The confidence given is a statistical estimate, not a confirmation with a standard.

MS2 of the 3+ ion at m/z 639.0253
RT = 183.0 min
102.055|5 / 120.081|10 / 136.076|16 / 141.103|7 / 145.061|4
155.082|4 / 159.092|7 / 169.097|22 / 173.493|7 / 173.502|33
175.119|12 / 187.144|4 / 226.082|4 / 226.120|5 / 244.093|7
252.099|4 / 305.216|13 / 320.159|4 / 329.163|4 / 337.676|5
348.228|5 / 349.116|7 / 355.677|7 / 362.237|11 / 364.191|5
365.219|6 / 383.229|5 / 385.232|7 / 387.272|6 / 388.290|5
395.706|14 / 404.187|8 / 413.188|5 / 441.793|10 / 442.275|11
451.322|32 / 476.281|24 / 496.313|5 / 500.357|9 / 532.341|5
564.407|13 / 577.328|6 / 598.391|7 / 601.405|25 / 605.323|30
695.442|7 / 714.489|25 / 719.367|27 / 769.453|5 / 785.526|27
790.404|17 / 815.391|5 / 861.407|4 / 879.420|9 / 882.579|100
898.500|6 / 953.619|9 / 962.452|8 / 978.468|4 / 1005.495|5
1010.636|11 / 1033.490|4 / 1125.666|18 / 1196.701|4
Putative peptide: (+304.21)-GNENAN(+0.98)GAPAITLLVR
Assignment confidence: confident
Molecular formula: C76[13C]7H140N22[15N]2O27; Theoretical neutral mass: 1914.0495 Da; Error: +2.4 ppm; Bonds covered: 14 of 15; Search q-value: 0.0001; Order not shown by the fragments: L14-V15
Labelled peaks: [(882.58, "y8"), (605.32, "b3"), (785.53, "y7"), (719.37, "b4"), (601.41, "y5"), (714.49, "y6"), (476.28, "b2"), (169.10, "internal-AP"), (1125.67, "y11"), (790.40, "b5"), (305.22, "tag ion"), (175.12, "y1"), (1010.64, "y10"), (362.24, "b1"), (441.79, "y8++"), (953.62, "y9"), (500.36, "y4"), (962.45, "b7"), (141.10, "internal-AP-CO"), (244.09, "internal-NE"), (577.33, "a3"), (387.27, "y3"), (1005.50, "a8"), (226.12, "internal-GAP"), (102.06, "E immonium"), (383.23, "internal-PAIT"), (496.31, "internal-PAITL"), (226.08, "internal-NE-H2O"), (1196.70, "y12"), (1033.49, "b8")]

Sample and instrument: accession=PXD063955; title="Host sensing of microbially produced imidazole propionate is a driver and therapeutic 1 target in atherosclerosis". The sample comes from Mus musculus. The proteins were cleaved with trypsin. Spectra were acquired by HCD fragmentation; the instrument was Orbitrap Fusion.